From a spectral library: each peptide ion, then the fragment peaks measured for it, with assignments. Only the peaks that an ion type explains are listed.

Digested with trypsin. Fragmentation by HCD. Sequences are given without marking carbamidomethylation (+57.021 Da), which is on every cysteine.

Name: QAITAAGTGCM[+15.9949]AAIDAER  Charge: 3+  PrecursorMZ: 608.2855
<pre>
155.081 [8] [int(TA-H2O)]
172.108 [8] [a2]
173.091 [5] [int(TA)]
175.119 [31] [y1]
182.093 [8] [b2-H2O]
200.103 [24] [b2]
201.086 [4] [int(AE)]
219.079 [4] [int(M[+15.9949]A)]
230.113 [14] [int(AGT)]
296.161 [15] [b3-NH3]
313.187 [16] [b3]
358.171 [4] [y3-NH3]
375.199 [52] [y3]
397.207 [8] [b4-NH3]
403.203 [5] [int(M[+15.9949]AAI)]
467.263 [6] [b5-H2O]
468.249 [4] [b5-NH3]
490.225 [59] [y4]
538.299 [5] [b6-H2O]
556.307 [5] [b6]
595.317 [5] [b7-H2O]
603.308 [78] [y5]
674.346 [100] [y6]
745.382 [88] [y7]
828.420 [22] [y8-CH4SO]
892.418 [18] [y8]
</pre>
Assignment confidence: 0.99

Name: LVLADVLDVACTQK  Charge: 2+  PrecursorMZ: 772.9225
<pre>
147.113 [2] [y1]
157.133 [8] [int(LA-CO)]
185.129 [13] [int(LA)]
185.165 [86] [a2]
187.108 [12] [int(DV-CO)]
213.160 [100] [b2]
215.103 [10] [int(DV)]
257.161 [3] [y2-H2O]
258.145 [9] [y2-NH3]
275.171 [6] [y2]
284.197 [8] [int(VLA)]
286.139 [10] [int(ADV)]
300.155 [41] [int(LAD)]
326.243 [30] [b3]
328.186 [13] [int(DVL)]
369.285 [2] [a4]
376.220 [14] [y3]
397.281 [6] [b4]
399.223 [28] [int(VLAD)]
427.257 [3] [int(VLDV)]
443.215 [7] [int(DVLD)]
484.314 [8] [a5]
512.306 [17] [b5]
519.228 [2] [y4-NH3]
536.249 [33] [y4]
607.286 [47] [y5]
706.355 [36] [y6]
821.381 [65] [y7]
934.465 [75] [y8]
1033.534 [27] [y9]
1148.561 [45] [y10]
1219.598 [41] [y11]
1332.687 [36] [y12]
</pre>
Assignment confidence: 0.99

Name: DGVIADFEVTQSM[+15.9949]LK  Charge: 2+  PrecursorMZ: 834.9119
<pre>
147.112 [9] [y1]
157.133 [10] [int(IA-CO)]
173.055 [8] [b2]
185.128 [8] [int(IA)]
201.123 [3] [int(VT)]
235.074 [2] [int(SM[+15.9949])]
244.129 [29] [a3]
260.197 [3] [y2]
272.124 [100] [b3]
277.118 [3] [int(FE)]
300.154 [14] [int(IAD)]
334.139 [2] [int(ADF)]
385.207 [13] [b4]
392.143 [6] [int(DFE)]
407.234 [9] [y3]
428.251 [6] [a5]
430.264 [7] [y4-CH4SO]
456.244 [4] [b5]
463.184 [6] [int(ADFE)]
494.265 [23] [y4]
558.325 [3] [y5-CH4SO]
571.280 [3] [b6]
604.321 [3] [y5-H2O]
622.321 [7] [y5]
659.375 [16] [y6-CH4SO]
723.370 [35] [y6]
758.442 [11] [y7-CH4SO]
822.441 [26] [y7]
951.477 [18] [y8]
1034.553 [17] [y9-CH4SO]
1098.551 [17] [y9]
1149.581 [21] [y10-CH4SO]
1213.580 [26] [y10]
1220.615 [34] [y11-CH4SO]
1284.620 [39] [y11]
1333.708 [9] [y12-CH4SO]
1397.705 [8] [y12]
</pre>
Assignment confidence: 0.99

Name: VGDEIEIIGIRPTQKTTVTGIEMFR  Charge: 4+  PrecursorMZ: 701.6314
<pre>
157.097 [33] [b2]
175.119 [28] [y1]
272.124 [31] [b3]
302.098 [47] [int(GDE)]
373.172 [10] [a4]
401.168 [28] [b4]
453.225 [9] [y3]
487.202 [9] [int(DEIE)]
683.384 [25] [y18^3]
721.074 [20] [y19^3]
721.412 [43] [y19^3 isotope]
752.383 [32] [y6]
764.095 [46] [y20^3]
764.424 [100] [y20^3 isotope]
801.784 [44] [y21^3]
802.120 [75] [y21^3 isotope]
844.805 [8] [y22^3]
853.421 [49] [y7]
883.141 [10] [y23^3]
902.148 [89] [y24^3]
952.494 [11] [y8]
1024.565 [46] [y18^2]
1025.068 [69] [y18^2 isotope]
1053.537 [34] [y9]
1081.121 [39] [y19^2]
1145.619 [37] [y20^2]
1146.120 [63] [y20^2 isotope]
1154.589 [35] [y10]
</pre>
Assignment confidence: 0.99

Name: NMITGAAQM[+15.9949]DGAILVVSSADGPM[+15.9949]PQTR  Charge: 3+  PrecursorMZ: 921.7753
<pre>
175.119 [27] [y1]
213.159 [13] [int(LV)]
226.119 [9] [int(PQ)]
246.091 [34] [b2]
359.175 [34] [b3]
460.214 [11] [b4]
484.252 [11] [y4-NH3]
501.279 [100] [y4]
571.251 [10] [b6-NH3]
681.368 [11] [y6-CH4SO]
738.391 [56] [y7-CH4SO]
745.364 [35] [y6]
787.383 [43] [b8]
802.384 [75] [y7]
917.418 [43] [y8]
924.448 [12] [y9-CH4SO]
988.458 [24] [y9]
1011.480 [24] [y10-CH4SO]
1049.435 [13] [b10]
1075.479 [22] [y10]
1098.517 [53] [y11-CH4SO]
1106.469 [10] [b11]
1162.510 [58] [y11]
1177.492 [51] [b12]
1178.500 [53] [b12 isotope]
1197.588 [25] [y12-CH4SO]
1243.582 [14] [y12-H2O]
1244.577 [47] [y12-NH3]
1245.591 [50] [y12-NH3 isotope]
1261.586 [29] [y12]
1273.560 [14] [b13-NH3]
1290.573 [32] [b13]
</pre>
Assignment confidence: 0.99

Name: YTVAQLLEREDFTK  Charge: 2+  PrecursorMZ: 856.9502
<pre>
147.112 [66] [y1]
173.129 [19] [int(TV-CO)]
201.122 [18] [int(TV)]
237.123 [66] [a2]
247.108 [79] [b2-H2O]
248.160 [24] [y2]
265.118 [83] [b2]
346.177 [80] [b3-H2O]
395.229 [30] [y3]
724.893 [21] [y12^2]
795.405 [23] [y6]
924.443 [26] [y7]
1037.525 [74] [y8]
1150.611 [76] [y9]
1278.671 [74] [y10]
1318.667 [93] [b11]
1349.708 [100] [y11]
</pre>
Assignment confidence: 0.99